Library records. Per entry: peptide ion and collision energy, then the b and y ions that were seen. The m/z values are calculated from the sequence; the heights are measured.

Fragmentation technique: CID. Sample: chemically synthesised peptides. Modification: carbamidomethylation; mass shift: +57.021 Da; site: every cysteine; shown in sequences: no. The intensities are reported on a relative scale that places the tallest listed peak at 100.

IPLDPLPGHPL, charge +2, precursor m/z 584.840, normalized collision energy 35
211.144, 9 = b2
229.155, 31 = y2
324.228, 6 = b3
366.214, 8 = y3
423.235, 3 = y4
439.255, 60 = b4
470.766, 10 = b9^2
479.771, 1 = y9^2
519.293, 11 = b10^2
520.288, 42 = y5
528.298, 100 = y10^2
536.308, 6 = b5
633.372, 4 = y6
649.392, 22 = b6
730.425, 78 = y7
803.466, 3 = b8
845.452, 21 = y8
940.525, 52 = b9
958.536, 13 = y9
1055.588, 3 = y10

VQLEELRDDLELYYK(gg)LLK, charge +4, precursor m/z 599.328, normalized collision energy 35
228.134, 8 = b2
260.197, 4 = y2
314.520, 1 = y6^3
341.218, 3 = b3
373.281, 6 = y3
389.745, 7 = y5^2
434.748, 2 = b7^2
470.261, 4 = b4
471.276, 11 = y6^2
492.261, 2 = b8^2
509.608, 4 = y11^3
527.818, 10 = y7^2
549.775, 11 = b9^2
561.642, 8 = y12^3
592.340, 3 = y8^2
606.317, 4 = b10^2
615.419, 11 = y4
642.351, 3 = y14^3
648.882, 4 = y9^2
670.838, 14 = b11^2
674.677, 2 = b15^3
685.365, 13 = y15^3
706.395, 3 = y10^2
712.388, 5 = b6
723.060, 100 = y16^3
727.380, 23 = b12^2
750.067, 58 = b17^3
763.909, 2 = y11^2
765.746, 13 = y17^3
778.482, 20 = y5
808.912, 4 = b13^2
841.959, 5 = y12^2
868.489, 1 = b7
890.444, 4 = b14^2
898.501, 3 = y13^2
941.545, 7 = y6
963.023, 2 = y14^2
1011.513, 8 = b15^2
1027.544, 1 = y15^2
1054.630, 2 = y7
1068.055, 2 = b16^2
1084.086, 2 = y16^2
1098.543, 1 = b9
1340.669, 1 = b11

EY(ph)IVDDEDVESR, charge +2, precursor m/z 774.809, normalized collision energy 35
262.151, 12 = y2
373.080, 11 = b2
391.194, 30 = y3
425.183, 2 = y7^2
482.696, 2 = y8^2
486.164, 14 = b3
490.262, 13 = y4
532.231, 2 = y9^2
585.232, 15 = b4
588.773, 4 = y10^2
605.289, 27 = y5
700.259, 13 = b5
710.287, 24 = y11^2
734.332, 29 = y6
815.286, 4 = b6
849.358, 32 = y7
944.328, 5 = b7
964.385, 100 = y8
1059.355, 4 = b8
1063.454, 37 = y9
1158.424, 11 = b9
1176.538, 17 = y10
1287.466, 5 = b10
1374.498, 3 = b11
1419.568, 2 = y11

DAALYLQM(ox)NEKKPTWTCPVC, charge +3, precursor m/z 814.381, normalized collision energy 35
258.108, 1 = b3
371.193, 1 = b4
375.170, 9 = y3
534.256, 2 = b5
535.200, 4 = y4
636.248, 4 = y5
638.812, 2 = y10^2
647.340, 3 = b6
703.334, 2 = y11^2
711.358, 5 = b12^2
760.355, 100 = y12^2
775.398, 8 = b7
833.873, 1 = y13^2
897.902, 3 = y14^2
903.448, 13 = b15^2
922.434, 2 = b8
953.972, 17 = b16^2
1020.428, 3 = y8
1033.987, 66 = b17^2
1036.477, 12 = b9
1082.514, 3 = b18^2
1092.518, 3 = y17^2
1128.036, 1 = y18^2
1132.048, 93 = b19^2
1165.519, 1 = b10
1293.614, 1 = b11

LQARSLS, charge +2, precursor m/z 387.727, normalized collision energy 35
242.150, 38 = b2
278.664, 2 = b5^2
313.187, 4 = b3
331.185, 6 = y6^2
335.206, 31 = b6^2
462.267, 6 = y4
469.288, 3 = b4
533.304, 100 = y5
556.320, 4 = b5
661.363, 7 = y6
669.404, 15 = b6